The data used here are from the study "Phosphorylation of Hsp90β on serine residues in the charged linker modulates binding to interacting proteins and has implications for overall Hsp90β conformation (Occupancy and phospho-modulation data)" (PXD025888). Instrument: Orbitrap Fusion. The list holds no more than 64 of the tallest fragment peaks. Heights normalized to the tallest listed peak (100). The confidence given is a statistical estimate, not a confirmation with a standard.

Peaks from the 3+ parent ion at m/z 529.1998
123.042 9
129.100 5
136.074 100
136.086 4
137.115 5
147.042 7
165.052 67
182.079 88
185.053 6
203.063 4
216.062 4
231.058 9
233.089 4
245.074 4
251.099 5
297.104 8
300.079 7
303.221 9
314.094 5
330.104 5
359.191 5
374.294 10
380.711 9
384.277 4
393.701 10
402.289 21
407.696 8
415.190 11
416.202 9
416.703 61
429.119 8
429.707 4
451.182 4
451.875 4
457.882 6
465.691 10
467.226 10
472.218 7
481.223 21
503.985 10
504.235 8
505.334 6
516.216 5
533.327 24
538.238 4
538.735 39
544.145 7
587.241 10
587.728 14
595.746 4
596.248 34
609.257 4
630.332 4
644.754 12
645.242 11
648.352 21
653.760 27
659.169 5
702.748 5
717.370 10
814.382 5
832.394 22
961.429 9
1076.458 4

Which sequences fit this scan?
R[+10.0083]K[+8.0142]VMDS[+79.9663]DEDDDY (confident, 99%)

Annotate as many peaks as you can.
136.07 Imm-Y
182.08 y1+
203.06 int(DD-CO)
231.06 int(DD)
245.07 int(DE)
297.10 y2+
303.22 b2+
359.19 b6-H3PO4++
374.29 a3+
384.28 b3-H2O+
402.29 b3+
416.70 b7-H3PO4++
465.69 b7++
481.22 b8-H3PO4++
505.33 a4+
533.33 b4+
538.74 b9-H3PO4++
587.73 b9++
596.25 b10-H3PO4++
645.24 b10++
648.35 b5+
653.76 b11-H3PO4++
702.75 b11++
717.37 b6-H3PO4+
832.39 b7-H3PO4+
1076.46 b9-H3PO4+